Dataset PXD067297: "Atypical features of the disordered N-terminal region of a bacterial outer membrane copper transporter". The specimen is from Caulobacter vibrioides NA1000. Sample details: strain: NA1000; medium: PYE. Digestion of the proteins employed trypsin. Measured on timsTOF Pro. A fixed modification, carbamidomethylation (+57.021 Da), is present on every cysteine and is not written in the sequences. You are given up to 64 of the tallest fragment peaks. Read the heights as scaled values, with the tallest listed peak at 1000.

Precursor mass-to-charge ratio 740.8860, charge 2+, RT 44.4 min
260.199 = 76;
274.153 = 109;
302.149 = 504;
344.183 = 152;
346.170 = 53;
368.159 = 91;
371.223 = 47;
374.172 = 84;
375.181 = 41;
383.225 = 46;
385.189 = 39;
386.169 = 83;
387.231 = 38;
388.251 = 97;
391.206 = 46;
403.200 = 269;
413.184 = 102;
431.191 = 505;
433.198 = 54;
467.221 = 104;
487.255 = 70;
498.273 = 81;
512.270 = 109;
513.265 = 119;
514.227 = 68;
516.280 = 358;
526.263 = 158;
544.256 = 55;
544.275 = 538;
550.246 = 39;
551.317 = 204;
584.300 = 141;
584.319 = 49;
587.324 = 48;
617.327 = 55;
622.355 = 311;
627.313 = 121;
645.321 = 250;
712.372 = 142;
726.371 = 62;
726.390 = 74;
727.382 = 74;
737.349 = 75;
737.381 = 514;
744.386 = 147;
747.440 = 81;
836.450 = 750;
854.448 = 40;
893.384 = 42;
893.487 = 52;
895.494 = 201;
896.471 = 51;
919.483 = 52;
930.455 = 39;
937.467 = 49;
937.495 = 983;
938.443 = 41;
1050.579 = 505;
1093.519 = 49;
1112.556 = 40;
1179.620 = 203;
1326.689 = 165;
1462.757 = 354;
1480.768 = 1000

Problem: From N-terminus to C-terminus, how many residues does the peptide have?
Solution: Length: 13 residues.

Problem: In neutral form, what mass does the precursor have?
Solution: 1479.757 Da, where the mass equals 2 times (m/z − 1.00728).

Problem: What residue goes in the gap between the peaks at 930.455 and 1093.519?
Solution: The difference is 163.064, which corresponds to tyrosine (Y), residue mass 163.063.

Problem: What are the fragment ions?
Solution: y2 (260.199); a3 (274.153); b3 (302.149); int(ELT) (344.183); int(PFE) (374.172); y3 (388.251); a4 (403.200); b4-H2O (413.184); b4 (431.191); int(PFEL) (487.255); a5 (516.280); b5-H2O (526.263); b5 (544.275); y4 (551.317); a6 (617.327); y5 (622.355); b6-H2O (627.313); b6 (645.321); y12^2+ (712.372); y6 (737.381); b7 (744.386); y7 (836.450); y8-H2O (919.483); b9 (930.455); y8 (937.495); y9 (1050.579); b10 (1093.519); y10 (1179.620); y11 (1326.689); precursor (1480.768)

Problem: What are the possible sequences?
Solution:
#1 GPFELTVDAYQIK [99%]

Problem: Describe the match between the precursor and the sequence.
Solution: The theoretical m/z is 740.8877, which gives an error of -2.4 ppm.